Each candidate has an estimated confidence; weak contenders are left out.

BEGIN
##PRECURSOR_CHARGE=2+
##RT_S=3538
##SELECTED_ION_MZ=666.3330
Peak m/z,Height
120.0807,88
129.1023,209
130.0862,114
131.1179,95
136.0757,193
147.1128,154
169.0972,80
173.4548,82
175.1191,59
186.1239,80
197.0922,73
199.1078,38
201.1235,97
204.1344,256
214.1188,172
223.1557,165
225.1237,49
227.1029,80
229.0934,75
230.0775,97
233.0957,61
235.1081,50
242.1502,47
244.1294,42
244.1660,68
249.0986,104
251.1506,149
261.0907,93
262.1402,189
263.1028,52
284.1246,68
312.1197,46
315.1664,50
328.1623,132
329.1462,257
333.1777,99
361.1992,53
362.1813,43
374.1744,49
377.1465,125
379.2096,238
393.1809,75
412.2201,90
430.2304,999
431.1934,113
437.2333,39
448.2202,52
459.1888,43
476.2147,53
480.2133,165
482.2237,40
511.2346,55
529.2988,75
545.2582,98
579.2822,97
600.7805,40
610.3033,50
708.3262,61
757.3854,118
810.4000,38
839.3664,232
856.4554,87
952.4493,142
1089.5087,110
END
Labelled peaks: 120.0807 (F immonium), 129.1023 (y1-18), 130.0862 (y1-17), 147.1128 (y1), 186.1239 (a2), 197.0922 (b2-17), 204.1344 (y2), 214.1188 (b2), 284.1246 (internal PEG), 312.1197 (b3-17), 315.1664 (y3-18), 328.1623 (internal VNN), 329.1462 (b3), 333.1777 (y3), 377.1465 (internal NDF), 412.2201 (y4-18), 430.2304 (y4), 448.2202 (a4), 459.1888 (b4-17), 476.2147 (b4), 529.2988 (y5), 757.3854 (y7), 856.4554 (y8)
Top hit: VNDFVNNVPEGK, secure
PTMs: none; Molecular formula: C58H90N16O20; Calculated monoisotopic mass: 1330.6517 Da; Precursor mass error: -0.2 ppm; Share of listed intensity explained: 48%; Backbone bonds with an ion: 9 of 11; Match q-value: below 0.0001; Protein: HicB family protein (HMPREF0397_0611, D5RBM6); Position in protein: 114-125; Observed mass: 1330.651 Da
Probable co-eluting peptide: IQHIMEVSMDK, 2+, precursor 665.83. Ions: 242.1502 (b2), 262.1402 (y2), 379.2096 (b3), 393.1809 (y3), 480.2133 (y4), 579.2822 (y5), 708.3262 (y6), 839.3664 (y7), 952.4493 (y8), 1089.5087 (y9)

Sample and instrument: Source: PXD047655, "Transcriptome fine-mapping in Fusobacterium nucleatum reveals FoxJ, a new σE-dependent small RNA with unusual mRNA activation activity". The specimen is from Fusobacterium nucleatum subsp. nucleatum ATCC 23726. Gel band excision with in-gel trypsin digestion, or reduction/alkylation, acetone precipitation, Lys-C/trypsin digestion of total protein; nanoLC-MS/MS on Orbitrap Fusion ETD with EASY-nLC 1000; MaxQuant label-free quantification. Recorded for this sample: strain: ATCC 23726; material: cells; genome: NZ_CP028109.1. The enzyme used for digestion was trypsin. Setup: Orbitrap Fusion, HCD.